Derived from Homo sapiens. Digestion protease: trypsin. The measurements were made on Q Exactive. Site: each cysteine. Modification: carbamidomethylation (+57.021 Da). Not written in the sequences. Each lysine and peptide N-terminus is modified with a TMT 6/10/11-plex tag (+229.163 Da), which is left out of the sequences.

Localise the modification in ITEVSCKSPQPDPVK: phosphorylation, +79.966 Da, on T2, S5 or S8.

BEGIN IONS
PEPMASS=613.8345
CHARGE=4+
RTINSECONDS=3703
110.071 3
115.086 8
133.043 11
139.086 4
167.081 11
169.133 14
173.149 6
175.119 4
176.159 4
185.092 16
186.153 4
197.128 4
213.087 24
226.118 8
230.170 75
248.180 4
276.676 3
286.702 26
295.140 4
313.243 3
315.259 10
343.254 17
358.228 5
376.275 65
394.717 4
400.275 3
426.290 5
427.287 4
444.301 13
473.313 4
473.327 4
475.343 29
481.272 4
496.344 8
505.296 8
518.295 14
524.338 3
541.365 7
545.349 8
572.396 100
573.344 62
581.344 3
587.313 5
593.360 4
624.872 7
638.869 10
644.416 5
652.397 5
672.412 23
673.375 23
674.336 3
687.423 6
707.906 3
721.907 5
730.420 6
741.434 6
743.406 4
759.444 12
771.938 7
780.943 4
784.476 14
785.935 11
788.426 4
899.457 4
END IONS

Take b7++ at 638.869 and b5 at 759.444: this evidence fits S8 and not S5. The ion evidence from b2 at 444.301, b3 at 573.344 and b4 at 672.412 matches a modified S8 and not a modification on T2. S8 is the modified position, so the peptide reads ITEVSCKS[+79.9663]PQPDPVK.

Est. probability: 99%
Ion assignments:
mz,ion
133.04,immonium C(cam)
169.13,internal-PV-CO
185.09,internal-PD-CO
197.13,internal-PV
213.09,internal-PD
226.12,internal-PQ
230.17,whole tag
286.70,y3++
315.26,a1
343.25,b1
376.28,y1
426.29,b2-H2O
444.30,b2
475.34,y2
505.30,y7++
518.30,internal-CK
545.35,a3
572.40,y3
573.34,b3
638.87,b7++
644.42,a4
672.41,b4
673.38,b8-H3PO4++
687.42,y4
721.91,b9-H3PO4++
741.43,b5-H2O
759.44,b5
784.48,y5
785.94,b10-H3PO4++